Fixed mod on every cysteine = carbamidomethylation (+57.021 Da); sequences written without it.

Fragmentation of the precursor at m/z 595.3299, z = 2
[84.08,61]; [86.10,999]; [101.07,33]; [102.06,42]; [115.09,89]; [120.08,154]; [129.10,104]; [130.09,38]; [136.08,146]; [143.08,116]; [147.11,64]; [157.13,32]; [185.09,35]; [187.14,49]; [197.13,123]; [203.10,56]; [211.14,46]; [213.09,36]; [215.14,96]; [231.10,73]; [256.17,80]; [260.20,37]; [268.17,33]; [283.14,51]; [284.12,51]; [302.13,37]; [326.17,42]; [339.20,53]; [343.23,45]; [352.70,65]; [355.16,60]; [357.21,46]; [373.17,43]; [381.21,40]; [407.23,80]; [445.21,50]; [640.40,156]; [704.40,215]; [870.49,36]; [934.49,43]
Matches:
1. AAITEPSIM[Oxidation]LK: 99%
Modifications: oxidation on M9
Elemental formula: C52H92N12O17S
Theoretical neutral mass: 1188.6424 Da
Explained intensity: 79%
Bonds covered: 7 of 10
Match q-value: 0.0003
Source protein: Small ribosomal subunit protein bS6 (rpsF, A0A191W130)
Order taken from the database: P6-I8
Peak identities:
86.10: L/I immonium
704.40: y6+
640.40: y6-CH4SO+
197.13: IT-H2O internal
143.08: b2+
129.10: y1-H2O+
215.14: IT internal
115.09: a2+
256.17: b3+
407.23: y3+
231.10: TE internal
352.70: y6++
147.11: y1+
84.08: K-NH3 immonium
203.10: TE-CO internal
339.20: b4-H2O+
445.21: PSIM[Oxidation] internal
187.14: IT-CO internal
357.21: b4+
343.23: y3-CH4SO+
934.49: y8+
102.06: E immonium
130.09: y1-NH3+
260.20: y2+
213.09: TE-H2O internal
870.49: y8-CH4SO+
185.09: PS internal

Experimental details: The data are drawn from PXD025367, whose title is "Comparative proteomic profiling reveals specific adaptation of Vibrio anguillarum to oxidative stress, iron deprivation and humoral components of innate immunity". The sample comes from Vibrio anguillarum. Digestion protease: trypsin. Spectra were acquired by HCD fragmentation; the instrument was Q Exactive.